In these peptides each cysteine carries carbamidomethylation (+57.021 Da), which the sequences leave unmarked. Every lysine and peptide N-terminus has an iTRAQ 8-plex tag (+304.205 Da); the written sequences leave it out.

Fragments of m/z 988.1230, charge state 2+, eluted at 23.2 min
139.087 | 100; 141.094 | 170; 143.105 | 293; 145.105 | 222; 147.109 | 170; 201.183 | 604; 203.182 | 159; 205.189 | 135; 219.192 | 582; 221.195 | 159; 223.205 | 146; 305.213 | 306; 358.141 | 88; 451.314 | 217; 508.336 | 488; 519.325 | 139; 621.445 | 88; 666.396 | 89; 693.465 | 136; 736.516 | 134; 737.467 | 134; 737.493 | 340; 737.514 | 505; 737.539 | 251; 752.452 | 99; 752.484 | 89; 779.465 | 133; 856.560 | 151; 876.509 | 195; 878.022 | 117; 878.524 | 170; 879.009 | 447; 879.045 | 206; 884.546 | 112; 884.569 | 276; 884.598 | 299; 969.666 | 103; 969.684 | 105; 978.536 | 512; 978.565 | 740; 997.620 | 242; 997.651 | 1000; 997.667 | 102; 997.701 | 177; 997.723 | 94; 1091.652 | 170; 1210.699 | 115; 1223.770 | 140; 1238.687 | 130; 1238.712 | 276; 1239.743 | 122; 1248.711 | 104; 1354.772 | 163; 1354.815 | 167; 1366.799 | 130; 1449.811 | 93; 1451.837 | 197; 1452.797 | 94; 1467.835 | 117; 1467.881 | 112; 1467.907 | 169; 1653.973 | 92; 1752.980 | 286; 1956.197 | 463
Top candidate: KFIPEMIGK
Confidence: high
Modified residues: only the fixed ones
Monoisotopic mass: 1974.2104 Da
Explained intensity: 27%
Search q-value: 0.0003
Neutral mass: 1974.231 Da
Explained peaks:
305.213  tag ion
358.141  internal PEM
451.314  y1
508.336  y2
737.514  b1
752.452  y4
884.569  b2
969.666  a3
978.565  y6
997.667  b3
1091.652  y7
1223.770  b5
1238.712  y8
1354.815  b6
1467.881  b7

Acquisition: The specimen is from Arachis hypogaea. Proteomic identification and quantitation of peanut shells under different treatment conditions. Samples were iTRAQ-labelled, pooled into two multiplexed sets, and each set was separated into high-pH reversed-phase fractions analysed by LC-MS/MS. Sample details: run type: fraction series; material: shell; extract: high-pH reversed-phase peptide fraction; itraq channels: mixed treatment conditions. The proteins were cleaved with trypsin. Instrument for these spectra: TripleTOF 5600.